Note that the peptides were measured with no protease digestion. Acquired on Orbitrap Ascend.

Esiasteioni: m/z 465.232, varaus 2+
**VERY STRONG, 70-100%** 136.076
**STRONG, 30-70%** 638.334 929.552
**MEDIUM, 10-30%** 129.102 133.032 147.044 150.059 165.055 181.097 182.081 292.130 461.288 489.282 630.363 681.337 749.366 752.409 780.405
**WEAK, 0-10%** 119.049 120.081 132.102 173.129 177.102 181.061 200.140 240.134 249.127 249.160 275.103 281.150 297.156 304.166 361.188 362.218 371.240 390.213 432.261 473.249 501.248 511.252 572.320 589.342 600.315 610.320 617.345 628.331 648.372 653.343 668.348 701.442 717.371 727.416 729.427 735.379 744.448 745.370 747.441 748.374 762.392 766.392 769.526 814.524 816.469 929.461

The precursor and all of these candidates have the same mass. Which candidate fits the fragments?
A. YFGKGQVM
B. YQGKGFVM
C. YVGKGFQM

B fits best. Matched ions (b and y): 5 for A, 7 for B and 3 for C.

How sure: 0.99
Fragment ions:
imm Y 136.076
y6 638.334
a7 752.409
y7-NH3 749.366
y1 150.059
b6 681.337
b7 780.405
b2 292.130
y2 249.127
imm F 120.081
b2-NH3 275.103
precursor 929.461
int(GKGF) 390.213
y7 766.392
int(GFV) 304.166
a6 653.343
int(KGFV) 432.261
b7-H2O 762.392